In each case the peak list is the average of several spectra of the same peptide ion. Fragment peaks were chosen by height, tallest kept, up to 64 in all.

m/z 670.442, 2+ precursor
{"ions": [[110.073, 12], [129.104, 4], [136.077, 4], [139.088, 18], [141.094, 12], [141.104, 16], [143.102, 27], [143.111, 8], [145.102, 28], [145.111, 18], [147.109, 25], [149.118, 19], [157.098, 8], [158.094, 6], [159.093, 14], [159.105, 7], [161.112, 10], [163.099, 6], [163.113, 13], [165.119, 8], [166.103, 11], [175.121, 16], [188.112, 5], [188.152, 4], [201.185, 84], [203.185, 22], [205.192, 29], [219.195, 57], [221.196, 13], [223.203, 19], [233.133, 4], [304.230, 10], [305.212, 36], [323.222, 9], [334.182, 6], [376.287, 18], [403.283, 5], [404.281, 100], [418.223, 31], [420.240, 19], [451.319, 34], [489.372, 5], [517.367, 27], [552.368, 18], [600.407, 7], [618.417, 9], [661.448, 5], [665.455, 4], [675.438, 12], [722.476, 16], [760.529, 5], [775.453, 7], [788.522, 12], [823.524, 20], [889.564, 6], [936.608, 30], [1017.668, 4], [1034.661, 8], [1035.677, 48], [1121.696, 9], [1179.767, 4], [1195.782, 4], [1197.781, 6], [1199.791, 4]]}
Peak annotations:
| m/z | ion |
|---|---|
| 451.319 | y1 +K(itraq8) |
| 552.368 | y2 +T |
| 665.455 | y3 +L |
| 722.476 | y4 +G |
| 823.524 | y5 +T |
| 936.608 | y6 +L |
| 404.281 | b1 +(itraq8)-V |
| 517.367 | b2 +L |
| 618.417 | b3 +T |
| 675.438 | b4 +G |
| 788.522 | b5 +L |
| 889.564 | b6 +T |
| 600.407 | b3-H2O |
| 376.287 | a1 |
| 489.372 | a2 |
| 760.529 | a5 |
| 305.212 | cleaved tag |
Top candidate: (itraq8)-VLTGLTK(itraq8) (confidence 99%)
Mods: an iTRAQ 8-plex tag on the N-terminus and an iTRAQ 8-plex tag on K7
Formula: C47[13C]14H110N14[15N]2O16
Protein match: Malonyl CoA-acyl carrier protein transacylase (fabD, P0AAI9)
Protein positions: 280-286
Species: Escherichia coli
Order not fixed by the main ion series: none

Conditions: Material from Escherichia coli was analysed. The peptide ions were fragmented by HCD.